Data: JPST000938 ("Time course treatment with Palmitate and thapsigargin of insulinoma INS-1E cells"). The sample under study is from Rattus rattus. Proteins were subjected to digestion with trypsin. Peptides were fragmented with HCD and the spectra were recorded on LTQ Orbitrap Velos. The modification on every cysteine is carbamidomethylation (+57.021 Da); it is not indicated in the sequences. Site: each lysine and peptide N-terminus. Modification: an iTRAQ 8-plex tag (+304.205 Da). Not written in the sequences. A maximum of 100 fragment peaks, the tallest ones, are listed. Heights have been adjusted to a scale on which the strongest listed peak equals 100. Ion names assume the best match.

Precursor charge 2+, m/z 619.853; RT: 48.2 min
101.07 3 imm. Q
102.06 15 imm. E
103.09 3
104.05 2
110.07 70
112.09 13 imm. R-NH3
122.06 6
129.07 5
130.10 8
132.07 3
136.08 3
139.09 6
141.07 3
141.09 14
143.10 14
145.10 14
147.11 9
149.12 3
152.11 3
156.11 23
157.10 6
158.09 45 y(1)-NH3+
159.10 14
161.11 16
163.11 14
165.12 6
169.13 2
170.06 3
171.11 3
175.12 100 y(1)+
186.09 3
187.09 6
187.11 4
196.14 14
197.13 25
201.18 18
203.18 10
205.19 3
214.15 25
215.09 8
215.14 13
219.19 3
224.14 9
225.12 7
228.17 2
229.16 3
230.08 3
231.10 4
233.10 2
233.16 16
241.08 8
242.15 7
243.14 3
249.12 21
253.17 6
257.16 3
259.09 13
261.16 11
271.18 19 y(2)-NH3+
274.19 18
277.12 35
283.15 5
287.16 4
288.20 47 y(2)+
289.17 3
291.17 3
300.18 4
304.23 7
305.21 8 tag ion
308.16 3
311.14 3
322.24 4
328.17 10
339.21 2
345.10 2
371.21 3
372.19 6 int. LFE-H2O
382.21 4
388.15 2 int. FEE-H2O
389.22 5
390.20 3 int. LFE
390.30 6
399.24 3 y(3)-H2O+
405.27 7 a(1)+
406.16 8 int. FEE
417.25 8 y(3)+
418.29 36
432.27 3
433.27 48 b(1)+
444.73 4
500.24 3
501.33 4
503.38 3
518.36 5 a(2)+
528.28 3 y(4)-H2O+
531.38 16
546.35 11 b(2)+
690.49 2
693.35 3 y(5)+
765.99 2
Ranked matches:
* QLFEELR, very strong
Molecular formula: C49[13C]7H91N14[15N]O16
Share of listed intensity explained: 34%
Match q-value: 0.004
Residues whose order the peaks leave open: F3-E4